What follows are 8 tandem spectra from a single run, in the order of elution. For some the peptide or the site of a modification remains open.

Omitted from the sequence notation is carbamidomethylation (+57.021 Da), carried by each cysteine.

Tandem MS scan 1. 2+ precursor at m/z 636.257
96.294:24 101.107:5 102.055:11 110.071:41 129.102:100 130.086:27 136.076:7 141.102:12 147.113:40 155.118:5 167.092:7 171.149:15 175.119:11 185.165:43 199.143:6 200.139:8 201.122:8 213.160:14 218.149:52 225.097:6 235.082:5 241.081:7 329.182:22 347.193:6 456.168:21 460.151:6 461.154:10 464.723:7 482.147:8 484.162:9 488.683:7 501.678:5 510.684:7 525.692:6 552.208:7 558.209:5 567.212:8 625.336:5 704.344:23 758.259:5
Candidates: unassigned
Precursor neutral mass: 1270.499 Da

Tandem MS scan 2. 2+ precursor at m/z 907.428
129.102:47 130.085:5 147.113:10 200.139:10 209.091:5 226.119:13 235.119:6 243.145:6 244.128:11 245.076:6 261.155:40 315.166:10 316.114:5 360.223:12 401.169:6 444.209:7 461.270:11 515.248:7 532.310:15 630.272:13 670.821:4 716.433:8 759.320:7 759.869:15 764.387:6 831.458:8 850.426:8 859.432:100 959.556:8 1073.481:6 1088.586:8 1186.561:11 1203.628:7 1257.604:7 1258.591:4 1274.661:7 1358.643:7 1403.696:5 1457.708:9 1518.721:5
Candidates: no confident match
Precursor neutral mass: 1812.841 Da

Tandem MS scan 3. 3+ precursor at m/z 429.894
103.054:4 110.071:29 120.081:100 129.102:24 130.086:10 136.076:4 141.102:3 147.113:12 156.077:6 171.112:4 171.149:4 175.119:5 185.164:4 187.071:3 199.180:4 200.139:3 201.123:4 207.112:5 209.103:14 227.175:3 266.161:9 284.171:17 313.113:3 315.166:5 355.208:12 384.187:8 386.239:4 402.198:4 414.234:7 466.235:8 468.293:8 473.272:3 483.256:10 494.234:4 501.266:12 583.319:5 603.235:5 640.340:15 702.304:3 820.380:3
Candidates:
- KGEVSFGDIAHK 99%
Backbone bonds with an ion: 9 of 11; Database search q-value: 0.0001; Protein match: Probable hypoxanthine oxidase XdhD (xdhD, Q8XD64); Protein positions: 776-787; Precursor neutral mass: 1286.660 Da; Order not fixed by the main ion series: K1-E3
Annotation: 147.113 [y1], 284.171 [y2], 355.208 [y3], 468.293 [y4], 583.319 [y5], 640.340 [y6], 315.166 [b3], 414.234 [b4], 501.266 [b5], 820.380 [b8], 129.102 [y1-18], 130.086 [y1-17], 266.161 [y2-18], 483.256 [b5-18], 386.239 [a4], 473.272 [a5], 187.071 [int GE], 209.103 [int AH], 110.071 [imm. H], 120.081 [imm. F]

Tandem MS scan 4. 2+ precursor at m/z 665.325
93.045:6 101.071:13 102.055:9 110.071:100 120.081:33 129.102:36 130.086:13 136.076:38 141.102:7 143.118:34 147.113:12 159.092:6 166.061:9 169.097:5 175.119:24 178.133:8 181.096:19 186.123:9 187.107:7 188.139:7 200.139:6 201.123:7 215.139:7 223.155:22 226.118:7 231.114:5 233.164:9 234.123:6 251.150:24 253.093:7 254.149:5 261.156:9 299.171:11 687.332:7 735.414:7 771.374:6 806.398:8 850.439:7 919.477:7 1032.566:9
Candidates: no peptide assigned
Precursor neutral mass: 1328.635 Da

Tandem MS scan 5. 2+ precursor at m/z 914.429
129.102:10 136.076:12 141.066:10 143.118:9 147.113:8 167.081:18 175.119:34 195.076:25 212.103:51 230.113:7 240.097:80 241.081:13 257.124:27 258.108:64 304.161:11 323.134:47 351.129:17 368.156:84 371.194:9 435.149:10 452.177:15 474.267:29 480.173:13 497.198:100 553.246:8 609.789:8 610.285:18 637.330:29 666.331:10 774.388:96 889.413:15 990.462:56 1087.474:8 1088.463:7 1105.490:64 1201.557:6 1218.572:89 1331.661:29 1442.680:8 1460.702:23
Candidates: unassigned
Precursor neutral mass: 1826.843 Da

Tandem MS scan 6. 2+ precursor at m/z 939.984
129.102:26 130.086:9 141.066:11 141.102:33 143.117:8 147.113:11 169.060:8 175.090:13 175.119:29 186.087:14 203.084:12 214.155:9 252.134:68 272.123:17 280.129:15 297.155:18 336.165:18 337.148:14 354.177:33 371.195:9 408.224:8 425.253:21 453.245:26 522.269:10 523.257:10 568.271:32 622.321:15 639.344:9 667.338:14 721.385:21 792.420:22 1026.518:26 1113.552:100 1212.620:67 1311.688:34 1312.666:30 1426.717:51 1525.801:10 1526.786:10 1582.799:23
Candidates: no reliable match
Precursor neutral mass: 1877.953 Da

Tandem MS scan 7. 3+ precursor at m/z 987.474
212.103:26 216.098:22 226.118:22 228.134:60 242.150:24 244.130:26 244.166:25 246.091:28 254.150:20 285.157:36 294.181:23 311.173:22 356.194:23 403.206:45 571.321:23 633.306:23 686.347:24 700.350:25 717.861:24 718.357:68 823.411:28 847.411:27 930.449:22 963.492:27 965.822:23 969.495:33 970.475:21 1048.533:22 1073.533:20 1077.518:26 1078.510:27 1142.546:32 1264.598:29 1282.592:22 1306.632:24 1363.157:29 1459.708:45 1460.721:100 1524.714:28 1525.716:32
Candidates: no confident match
Precursor neutral mass: 2959.400 Da

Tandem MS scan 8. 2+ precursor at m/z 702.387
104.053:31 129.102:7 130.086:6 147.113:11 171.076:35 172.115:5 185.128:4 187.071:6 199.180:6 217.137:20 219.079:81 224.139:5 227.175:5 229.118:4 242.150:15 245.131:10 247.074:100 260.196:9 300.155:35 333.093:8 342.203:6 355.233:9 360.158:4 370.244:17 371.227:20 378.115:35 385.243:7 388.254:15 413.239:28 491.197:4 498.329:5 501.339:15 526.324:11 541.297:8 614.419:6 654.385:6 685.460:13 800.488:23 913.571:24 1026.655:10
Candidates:
- DMMLLDALIQLK 99%
Backbone bonds with an ion: 10 of 11; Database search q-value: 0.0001; Protein match: Succinate dehydrogenase iron-sulfur subunit (sdhB, P07014); Protein positions: 32-43; Precursor neutral mass: 1402.759 Da; Order not fixed by the main ion series: D1-M2
Annotation: 147.113 [y1], 260.196 [y2], 388.254 [y3], 501.339 [y4], 614.419 [y5], 685.460 [y6], 800.488 [y7], 913.571 [y8], 1026.655 [y9], 247.074 [b2], 378.115 [b3], 491.197 [b4], 129.102 [y1-18], 130.086 [y1-17], 370.244 [y3-18], 371.227 [y3-17], 219.079 [a2], 185.128 [int AL], 187.071 [int DA], 199.180 [int LL-28], 217.137 [int ML-28], 227.175 [int LL], 229.118 [int LD], 242.150 [int IQ], 245.131 [int ML], 300.155 [int LDA], 342.203 [int LLD], 355.233 [int LIQ], 413.239 [int LLDA], 104.053 [imm. M]

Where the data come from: Origin (species): Escherichia coli. Proteolysis: trypsin. The fragmentation method was HCD, and the measurements were made on Q Exactive.